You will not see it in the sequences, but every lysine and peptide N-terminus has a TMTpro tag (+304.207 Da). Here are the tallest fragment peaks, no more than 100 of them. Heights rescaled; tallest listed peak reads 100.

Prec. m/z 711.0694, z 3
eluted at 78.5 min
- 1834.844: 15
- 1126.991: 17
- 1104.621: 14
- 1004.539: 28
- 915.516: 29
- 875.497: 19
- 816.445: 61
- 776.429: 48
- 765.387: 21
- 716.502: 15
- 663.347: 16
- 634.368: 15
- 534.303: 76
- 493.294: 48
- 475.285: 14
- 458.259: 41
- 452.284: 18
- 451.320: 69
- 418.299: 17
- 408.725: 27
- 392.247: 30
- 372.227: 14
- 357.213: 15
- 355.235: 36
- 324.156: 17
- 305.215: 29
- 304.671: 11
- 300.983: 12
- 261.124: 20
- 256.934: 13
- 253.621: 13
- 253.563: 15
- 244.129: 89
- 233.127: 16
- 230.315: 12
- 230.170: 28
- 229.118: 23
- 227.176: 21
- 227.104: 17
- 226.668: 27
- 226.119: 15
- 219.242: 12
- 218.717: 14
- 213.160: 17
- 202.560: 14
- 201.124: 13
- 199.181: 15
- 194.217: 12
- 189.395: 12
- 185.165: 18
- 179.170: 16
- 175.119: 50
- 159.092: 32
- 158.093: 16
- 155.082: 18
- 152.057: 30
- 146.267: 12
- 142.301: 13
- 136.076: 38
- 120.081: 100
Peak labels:
136.076	imm. Y
158.093	y1-NH3
175.119	y1
305.215	whole tag
324.156	int(PPE)
392.247	b1
475.285	b2-H2O
493.294	b2
534.303	y4
663.347	y5
776.429	y6
816.445	b5
875.497	y7
915.516	b6
1004.539	y8
Interpretation: STPPEVIVEVLEPYVR
Conf.: 99%
Explained intensity: 34% | Protein: RNA-binding protein 6 (RBM6, P78332) | Residues: 666-681 | Observed mass: 2130.186 Da | Residues whose order the peaks leave open: P3-E5, I7-V8, P13-V15

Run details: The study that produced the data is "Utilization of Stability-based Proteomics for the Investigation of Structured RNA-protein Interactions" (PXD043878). The sample material stems from Homo sapiens. Sample conditions: strain: LNCaP; material: nuclear lysate. For digestion, trypsin was used. Acquired on Orbitrap Exploris 480 with HCD.